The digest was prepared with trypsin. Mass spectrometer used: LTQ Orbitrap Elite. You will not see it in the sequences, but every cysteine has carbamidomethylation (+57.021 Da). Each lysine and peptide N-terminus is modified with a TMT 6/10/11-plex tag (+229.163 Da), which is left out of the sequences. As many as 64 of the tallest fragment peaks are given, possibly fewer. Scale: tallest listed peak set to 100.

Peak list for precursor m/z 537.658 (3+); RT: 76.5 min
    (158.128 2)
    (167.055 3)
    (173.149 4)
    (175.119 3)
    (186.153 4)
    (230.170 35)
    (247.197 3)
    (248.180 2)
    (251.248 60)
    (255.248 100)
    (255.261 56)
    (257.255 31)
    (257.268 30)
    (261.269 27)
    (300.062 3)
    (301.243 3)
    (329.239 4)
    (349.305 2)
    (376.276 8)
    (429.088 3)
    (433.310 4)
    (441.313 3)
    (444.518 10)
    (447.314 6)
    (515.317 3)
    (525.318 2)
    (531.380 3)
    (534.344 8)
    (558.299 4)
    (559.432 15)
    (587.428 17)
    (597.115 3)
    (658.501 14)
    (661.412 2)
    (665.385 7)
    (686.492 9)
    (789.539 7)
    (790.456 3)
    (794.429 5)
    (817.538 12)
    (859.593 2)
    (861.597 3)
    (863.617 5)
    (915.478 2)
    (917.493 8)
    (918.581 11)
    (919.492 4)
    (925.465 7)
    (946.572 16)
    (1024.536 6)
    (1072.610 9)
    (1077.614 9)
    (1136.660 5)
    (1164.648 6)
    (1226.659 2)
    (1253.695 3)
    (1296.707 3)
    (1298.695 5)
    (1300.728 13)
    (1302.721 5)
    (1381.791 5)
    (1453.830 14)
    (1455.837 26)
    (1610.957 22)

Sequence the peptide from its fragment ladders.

Precursor m/z 537.658 at 3+ works out to 1609.952 Da neutral mass.

y ladder from the C-terminus, baseline water + proton = 19.018:
y1 376.276: +357.258 = K(+229.16)
y2 447.314: +71.038 = A
y3 534.344: +87.030 = S
y4 665.385: +131.041 = M
y5 794.429: +129.044 = E
y6 925.465: +131.036 = M
y7 1024.536: +99.071 = V
Gap between the last y ion and the whole peptide (MH+): 586.42 = K(+229.16) with the terminal +229.16

b series from the N-terminal end, starting value H+ (1.007):
b1 587.428: +586.421 = K(+229.16) with the terminal +229.16
b2 686.492: +99.064 = V
b3 817.538: +131.046 = M
b4 946.572: +129.034 = E
b5 1077.614: +131.042 = M
b6 1164.648: +87.034 = S
From the final b ion to the full peptide (MH+, water subtracted): 428.30 = a gap that may be A + K(+229.16) (this step gives no order)

The spectrum is assigned to KVMEMSAK, calculated mass 1609.950 Da.

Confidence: 0.99
Fragment assignments: 230.170 [tag ion] | 376.276 [y1] | 447.314 [y2] | 534.344 [y3] | 559.432 [a1] | 587.428 [b1] | 658.501 [a2] | 665.385 [y4] | 686.492 [b2] | 789.539 [a3] | 794.429 [y5] | 817.538 [b3] | 918.581 [a4] | 925.465 [y6] | 946.572 [b4] | 1024.536 [y7] | 1077.614 [b5] | 1136.660 [a6] | 1164.648 [b6] | 1610.957 [prec]